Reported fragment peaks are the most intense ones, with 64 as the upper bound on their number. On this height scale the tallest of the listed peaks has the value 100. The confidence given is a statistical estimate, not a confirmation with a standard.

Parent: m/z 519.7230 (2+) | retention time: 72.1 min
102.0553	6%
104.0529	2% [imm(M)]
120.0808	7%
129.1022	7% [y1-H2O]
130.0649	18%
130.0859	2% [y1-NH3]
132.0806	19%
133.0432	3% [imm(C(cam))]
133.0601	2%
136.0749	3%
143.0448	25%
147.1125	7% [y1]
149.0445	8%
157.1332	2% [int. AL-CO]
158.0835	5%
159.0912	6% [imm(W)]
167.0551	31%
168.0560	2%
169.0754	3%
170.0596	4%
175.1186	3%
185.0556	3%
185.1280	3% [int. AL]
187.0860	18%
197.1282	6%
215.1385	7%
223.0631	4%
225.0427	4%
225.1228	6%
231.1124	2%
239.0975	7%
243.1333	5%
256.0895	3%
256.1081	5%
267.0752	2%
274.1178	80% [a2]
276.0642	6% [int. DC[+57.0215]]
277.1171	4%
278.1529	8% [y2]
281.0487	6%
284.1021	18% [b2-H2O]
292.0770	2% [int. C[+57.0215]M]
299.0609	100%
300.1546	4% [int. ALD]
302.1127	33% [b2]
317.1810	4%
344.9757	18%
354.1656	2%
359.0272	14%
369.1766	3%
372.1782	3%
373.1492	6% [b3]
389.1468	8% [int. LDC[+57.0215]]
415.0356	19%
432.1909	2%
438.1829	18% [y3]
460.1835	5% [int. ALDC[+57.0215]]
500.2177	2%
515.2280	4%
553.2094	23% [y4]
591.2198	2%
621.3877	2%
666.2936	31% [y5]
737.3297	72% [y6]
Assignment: DWALDC[+57.0215]MK
How sure: 0.99
Mods: carbamidomethylation on C6; Formula: C44H67N11O14S2; Theoretical neutral mass: 1037.4310 Da; Error: +0.4 ppm; Backbone bonds with an ion: 6 of 7; Species: Marchantia polymorpha; Precursor neutral mass: 1037.431 Da; Residues the ladder does not order: D1-W2

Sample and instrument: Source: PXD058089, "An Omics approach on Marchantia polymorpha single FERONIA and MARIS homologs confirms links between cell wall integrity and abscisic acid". The sample originates from Marchantia polymorpha. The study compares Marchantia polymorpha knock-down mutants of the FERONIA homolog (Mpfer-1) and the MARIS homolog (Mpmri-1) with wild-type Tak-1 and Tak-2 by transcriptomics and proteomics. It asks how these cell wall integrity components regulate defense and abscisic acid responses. Sample details: run type: fraction series; material: thallus with rhizoids; pooled conditions: Tak-1, Tak-2, Mpfer-1, Mpmri-1; extract: strong cation exchange fractionation; fraction: SCX fraction 6. Digested with trypsin. The mass spectrometer used was Q Exactive Plus, with HCD as the fragmentation method.